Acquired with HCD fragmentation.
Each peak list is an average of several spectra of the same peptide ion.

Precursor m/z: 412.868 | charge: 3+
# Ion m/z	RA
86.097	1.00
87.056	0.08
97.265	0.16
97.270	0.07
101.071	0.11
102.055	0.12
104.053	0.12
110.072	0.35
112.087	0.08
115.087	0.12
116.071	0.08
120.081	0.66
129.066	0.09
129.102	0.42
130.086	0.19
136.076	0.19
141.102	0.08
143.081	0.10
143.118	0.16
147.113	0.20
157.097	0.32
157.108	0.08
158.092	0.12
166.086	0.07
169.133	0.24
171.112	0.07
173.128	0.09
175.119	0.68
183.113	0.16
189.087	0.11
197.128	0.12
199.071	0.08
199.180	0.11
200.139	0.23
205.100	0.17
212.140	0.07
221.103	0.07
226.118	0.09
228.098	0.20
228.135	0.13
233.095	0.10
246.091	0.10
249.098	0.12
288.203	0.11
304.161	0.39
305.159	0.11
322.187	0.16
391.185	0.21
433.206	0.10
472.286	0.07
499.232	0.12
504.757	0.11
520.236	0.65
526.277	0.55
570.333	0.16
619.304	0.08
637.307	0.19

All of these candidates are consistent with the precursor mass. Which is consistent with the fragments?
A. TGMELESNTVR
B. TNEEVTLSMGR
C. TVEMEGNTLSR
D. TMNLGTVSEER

D
Ion types: b and y; matched: 1 for A, 1 for B, 1 for C and 6 for D.

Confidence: 99%
Explained peaks: [(86.10, "L/I immonium"), (175.12, "y1"), (520.24, "y4"), (304.16, "y2"), (205.10, "a2"), (102.06, "E immonium"), (499.23, "b5-H2O"), (104.05, "M immonium"), (158.09, "y1-NH3"), (305.16, "y2 isotope"), (233.10, "b2"), (433.21, "y3"), (619.30, "y5"), (157.11, "y1-H2O"), (112.09, "R-NH3 immonium"), (87.06, "N immonium")]